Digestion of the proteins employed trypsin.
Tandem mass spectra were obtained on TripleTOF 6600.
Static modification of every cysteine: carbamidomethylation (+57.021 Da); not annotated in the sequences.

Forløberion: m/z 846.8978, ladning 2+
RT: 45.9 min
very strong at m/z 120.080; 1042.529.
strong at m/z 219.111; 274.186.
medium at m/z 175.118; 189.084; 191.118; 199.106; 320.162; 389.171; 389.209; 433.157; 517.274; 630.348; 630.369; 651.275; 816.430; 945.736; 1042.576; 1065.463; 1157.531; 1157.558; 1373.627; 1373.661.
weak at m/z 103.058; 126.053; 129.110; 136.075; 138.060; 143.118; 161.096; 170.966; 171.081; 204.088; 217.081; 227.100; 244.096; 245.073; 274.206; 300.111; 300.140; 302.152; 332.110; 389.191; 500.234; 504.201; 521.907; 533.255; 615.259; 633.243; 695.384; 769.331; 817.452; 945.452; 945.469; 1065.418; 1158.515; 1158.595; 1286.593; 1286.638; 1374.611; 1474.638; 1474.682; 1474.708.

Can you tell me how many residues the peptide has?
Number of residues: 14.

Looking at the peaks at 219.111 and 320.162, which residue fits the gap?
Observed difference: 101.051. Matching residue: threonine (T). Residue mass: 101.048.

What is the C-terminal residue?
Residue: arginine (R).

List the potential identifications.
* FATSEDPEWLQDVR, probability 0.99

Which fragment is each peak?
120.080 is Imm-F; 129.110 is Imm-R; 175.118 is y1; 189.084 is internal TS; 191.118 is a2; 199.106 is internal PE-CO; 217.081 is internal SE; 219.111 is b2; 227.100 is internal PE; 244.096 is internal QD; 245.073 is internal ED; 274.186 is y2; 302.152 is b3-H2O; 320.162 is b3; 332.110 is internal SED; 389.171 is internal ATSE; 389.191 is b4-H2O; 389.209 is y3; 433.157 is internal TSED; 500.234 is y4-NH3; 517.274 is y4; 630.348 is y5; 633.243 is b6-H2O; 651.275 is b6; 816.430 is y6; 945.469 is y7; 1042.529 is y8; 1157.558 is y9; 1158.515 is b10-H2O; 1286.593 is y10; 1373.627 is y11; 1374.611 is y11 M+1; 1474.682 is y12